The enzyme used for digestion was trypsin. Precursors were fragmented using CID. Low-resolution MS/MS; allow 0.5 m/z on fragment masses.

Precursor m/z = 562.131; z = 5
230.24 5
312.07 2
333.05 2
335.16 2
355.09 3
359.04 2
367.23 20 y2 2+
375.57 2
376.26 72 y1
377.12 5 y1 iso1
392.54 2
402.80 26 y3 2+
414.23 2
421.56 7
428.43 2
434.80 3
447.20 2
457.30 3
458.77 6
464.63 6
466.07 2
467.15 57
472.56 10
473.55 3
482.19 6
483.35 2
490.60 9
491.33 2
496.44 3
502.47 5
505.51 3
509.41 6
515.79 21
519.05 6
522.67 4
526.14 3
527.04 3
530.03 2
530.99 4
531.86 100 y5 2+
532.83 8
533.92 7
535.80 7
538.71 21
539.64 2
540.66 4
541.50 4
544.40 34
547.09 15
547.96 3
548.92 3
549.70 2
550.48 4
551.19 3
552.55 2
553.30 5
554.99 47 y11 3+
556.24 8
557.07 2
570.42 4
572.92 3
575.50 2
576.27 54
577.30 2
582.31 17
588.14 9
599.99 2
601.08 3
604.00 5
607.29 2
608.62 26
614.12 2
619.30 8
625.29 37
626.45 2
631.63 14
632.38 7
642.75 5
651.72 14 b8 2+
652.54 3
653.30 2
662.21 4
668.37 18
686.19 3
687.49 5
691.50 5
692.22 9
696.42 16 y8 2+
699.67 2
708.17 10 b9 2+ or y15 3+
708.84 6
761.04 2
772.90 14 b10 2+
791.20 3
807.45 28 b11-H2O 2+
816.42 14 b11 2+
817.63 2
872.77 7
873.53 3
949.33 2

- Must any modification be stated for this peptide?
  Yes. Mods: a TMT 6/10/11-plex tag on the N-terminus, a TMT 6/10/11-plex tag on K1, a TMT 6/10/11-plex tag on K16 and a TMT 6/10/11-plex tag on K17.

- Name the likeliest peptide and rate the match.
  [TMT6plex]-K[TMT6plex]VDDDLGTIESLEEAK[TMT6plex]K[TMT6plex], probability 99%

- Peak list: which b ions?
  b8, b10 and b11.

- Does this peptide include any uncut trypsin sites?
  The count is 2, after K1 and K16.

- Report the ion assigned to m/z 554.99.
  The peak at m/z 554.99 belongs to y11 3+, i.e. the last 11 residues (GTIESLEEAKK), charge 3+.